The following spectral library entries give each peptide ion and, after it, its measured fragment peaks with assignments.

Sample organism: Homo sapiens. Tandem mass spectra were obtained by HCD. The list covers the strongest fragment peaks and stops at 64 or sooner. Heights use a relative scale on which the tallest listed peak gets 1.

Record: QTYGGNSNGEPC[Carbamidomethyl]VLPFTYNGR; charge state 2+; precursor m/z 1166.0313
103.209 (0.03), 130.828 (0.03), 136.076 (0.14) = imm. Y, 142.057 (0.02),
174.378 (0.03), 175.120 (0.04) = y(1), 178.054 (0.11), 189.694 (0.03),
210.026 (0.05), 210.648 (0.03), 232.141 (0.03) = y(2), 346.183 (0.05) = y(3),
357.156 (0.03), 386.147 (0.03), 490.199 (0.04) = b(5)-NH3, 509.251 (0.10) = y(4),
604.235 (0.03) = b(6)-NH3, 610.296 (0.05) = y(5), 691.266 (0.04) = b(7)-NH3, 812.359 (0.03),
844.584 (0.03), 854.417 (1.00) = y(7), 862.328 (0.05) = b(9)-NH3, 965.223 (0.03),
967.507 (0.20) = y(8), 973.367 (0.04), 974.349 (0.04), 990.386 (0.05) = b(10)-H2O,
991.370 (0.10) = b(10)-NH3, 1008.399 (0.04) = b(10), 1009.380 (0.04), 1066.557 (0.06) = y(9),
1157.022 (0.18) = p-H2O++, 1157.503 (0.14) = p-NH3++, 1199.066 (0.04), 1323.651 (0.57) = y(11),
1325.629 (0.08), 1364.558 (0.04) = b(13), 1388.231 (0.03), 1477.593 (0.03),
1509.698 (0.06) = y(13)
Reliability: 99%